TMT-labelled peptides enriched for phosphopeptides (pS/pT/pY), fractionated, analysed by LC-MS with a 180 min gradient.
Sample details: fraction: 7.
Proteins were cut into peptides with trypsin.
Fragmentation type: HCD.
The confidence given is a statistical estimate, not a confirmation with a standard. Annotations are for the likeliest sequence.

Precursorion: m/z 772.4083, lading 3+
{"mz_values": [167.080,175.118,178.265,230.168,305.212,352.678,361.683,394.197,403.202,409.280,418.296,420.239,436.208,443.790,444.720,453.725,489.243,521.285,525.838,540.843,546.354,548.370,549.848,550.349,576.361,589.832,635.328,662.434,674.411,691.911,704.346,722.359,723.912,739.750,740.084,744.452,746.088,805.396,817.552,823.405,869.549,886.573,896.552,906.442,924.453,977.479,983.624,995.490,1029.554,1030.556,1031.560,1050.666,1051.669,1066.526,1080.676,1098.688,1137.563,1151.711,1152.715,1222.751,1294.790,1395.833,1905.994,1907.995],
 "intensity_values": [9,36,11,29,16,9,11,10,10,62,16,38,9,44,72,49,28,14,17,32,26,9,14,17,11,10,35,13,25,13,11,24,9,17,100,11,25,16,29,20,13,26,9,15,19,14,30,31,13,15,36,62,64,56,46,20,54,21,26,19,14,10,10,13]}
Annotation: 175.118 y1; 817.552 y4; 409.280 y4^2+; 589.832 y7^2+; 420.239 b1; 521.285 b2; 635.328 b3; 722.359 b4; 823.405 b5; 924.453 b6; 995.490 b7; 1066.526 b8; 1137.563 b9; 886.573 y5-H3PO4; 443.790 y5-H3PO4^2+; 983.624 y6-H3PO4; 1080.676 y7-H3PO4; 540.843 y7-H3PO4^2+; 1151.711 y8-H3PO4; 576.361 y8-H3PO4^2+; 1222.751 y9-H3PO4; 704.346 b4-H2O; 805.396 b5-H2O; 906.442 b6-H2O; 977.479 b7-H2O; 739.750 prec-H3PO4^3+; 305.212 intact tag; 1152.715 y8-H3PO4 M+1
Potential peptides:
1) (tmtpro)-DTNSTTAAAPPS(ph)PLK(tmtpro)R (almost certain, 99%)
Chemical formula: C84[13C]14H166N23[15N]4O34P
Calculated mass: 2314.2179 Da
Precursor mass error: -6.4 ppm
Share of listed intensity explained: 48%
Backbone bonds with an ion: 11 of 15
Neutral mass: 2314.203 Da